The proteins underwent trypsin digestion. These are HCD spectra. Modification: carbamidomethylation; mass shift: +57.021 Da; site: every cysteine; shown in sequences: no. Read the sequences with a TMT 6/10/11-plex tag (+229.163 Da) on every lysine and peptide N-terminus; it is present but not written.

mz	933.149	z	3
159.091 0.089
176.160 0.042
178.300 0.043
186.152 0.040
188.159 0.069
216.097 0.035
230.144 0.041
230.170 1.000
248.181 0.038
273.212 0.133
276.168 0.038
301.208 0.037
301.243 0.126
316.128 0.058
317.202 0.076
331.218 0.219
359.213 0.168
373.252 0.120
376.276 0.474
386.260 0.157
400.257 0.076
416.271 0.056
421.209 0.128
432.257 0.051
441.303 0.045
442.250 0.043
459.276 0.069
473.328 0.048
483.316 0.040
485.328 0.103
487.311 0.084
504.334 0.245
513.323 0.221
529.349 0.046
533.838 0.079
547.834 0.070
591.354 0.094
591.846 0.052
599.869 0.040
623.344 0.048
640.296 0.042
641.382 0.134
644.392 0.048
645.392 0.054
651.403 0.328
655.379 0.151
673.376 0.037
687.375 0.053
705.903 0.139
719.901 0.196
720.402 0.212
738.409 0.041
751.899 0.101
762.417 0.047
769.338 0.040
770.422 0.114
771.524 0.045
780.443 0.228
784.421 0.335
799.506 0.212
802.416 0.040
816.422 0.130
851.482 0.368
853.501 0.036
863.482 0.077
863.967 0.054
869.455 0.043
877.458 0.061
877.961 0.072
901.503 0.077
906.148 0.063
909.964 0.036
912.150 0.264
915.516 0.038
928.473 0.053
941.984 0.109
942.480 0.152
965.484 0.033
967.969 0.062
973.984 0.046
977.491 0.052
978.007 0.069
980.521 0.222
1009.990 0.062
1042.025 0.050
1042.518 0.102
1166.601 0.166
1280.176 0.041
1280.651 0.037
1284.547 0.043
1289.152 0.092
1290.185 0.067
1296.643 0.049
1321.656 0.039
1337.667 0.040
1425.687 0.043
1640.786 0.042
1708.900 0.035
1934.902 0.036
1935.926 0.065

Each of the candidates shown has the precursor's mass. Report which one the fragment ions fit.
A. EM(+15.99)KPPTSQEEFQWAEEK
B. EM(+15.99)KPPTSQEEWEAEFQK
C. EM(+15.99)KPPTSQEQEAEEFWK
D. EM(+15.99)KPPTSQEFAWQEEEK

B
Count the b and y ions that match: 10 for A, 15 for B, 8 for C and 8 for D.

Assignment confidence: 0.99
Fragment annotation: 159.091 (immonium W), 230.170 (cleaved tag), 331.218 (a1), 359.213 (b1), 376.276 (y1), 432.257 (b3++), 442.250 (b2-CH4SO), 487.311 (y2-NH3), 504.334 (y2), 623.344 (b7++), 640.296 (internal PPTSQE), 651.403 (y3), 687.375 (b8++), 751.899 (b9++), 780.443 (y4), 799.506 (b3-CH4SO), 816.422 (b10++), 851.482 (y5), 967.969 (y14++), 973.984 (b12++), 980.521 (y6), 1166.601 (y7)